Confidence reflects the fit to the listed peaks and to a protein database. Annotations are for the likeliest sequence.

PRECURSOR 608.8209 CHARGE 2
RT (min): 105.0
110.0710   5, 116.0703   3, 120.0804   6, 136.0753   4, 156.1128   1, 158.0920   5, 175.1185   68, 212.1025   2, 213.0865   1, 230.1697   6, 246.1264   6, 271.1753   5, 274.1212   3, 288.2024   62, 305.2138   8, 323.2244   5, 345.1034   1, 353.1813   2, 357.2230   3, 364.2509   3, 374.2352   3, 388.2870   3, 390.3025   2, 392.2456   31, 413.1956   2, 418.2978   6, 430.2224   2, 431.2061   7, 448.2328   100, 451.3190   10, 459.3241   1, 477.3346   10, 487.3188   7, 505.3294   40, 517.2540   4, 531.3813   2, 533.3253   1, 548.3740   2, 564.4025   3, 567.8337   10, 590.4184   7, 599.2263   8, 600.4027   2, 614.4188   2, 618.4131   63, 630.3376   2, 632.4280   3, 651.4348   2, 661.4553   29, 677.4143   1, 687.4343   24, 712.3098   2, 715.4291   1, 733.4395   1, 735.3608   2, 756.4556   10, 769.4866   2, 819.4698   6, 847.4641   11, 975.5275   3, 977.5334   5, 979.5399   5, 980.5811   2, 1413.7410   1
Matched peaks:
y1 +R	175.1185
y2 +L	288.2024
y3 +C(cam)	448.2328
y4 +C(triox)	599.2263
y5 +L	712.3098
b1 +(tmtpro)-S	392.2456
b2 +I	505.3294
b3 +L	618.4131
y1-NH3	158.0920
y2-NH3	271.1753
y3-H2O	430.2224
y3-NH3	431.2061
b2-H2O	487.3188
b3-H2O	600.4027
a1	364.2509
a2	477.3346
a3	590.4184
internal C(cam)L-CO	246.1264
internal C(cam)L	274.1212
tag ion	305.2138
Candidate: (tmtpro)-SILC(triox)C(cam)LR [80%] / (tmtpro)-SLLC(triox)C(cam)IR [10%]
These differ only by I and L, which have the same mass.
Observed mass: 1215.627 Da

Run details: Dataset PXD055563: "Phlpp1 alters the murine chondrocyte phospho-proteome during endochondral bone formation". The sample is from Mus musculus. Conditions of this sample: material: chondrocytes; extract: total protein (unenriched); fraction: 11. Digestion enzyme: trypsin. Instrument of acquisition: Orbitrap Fusion Lumos.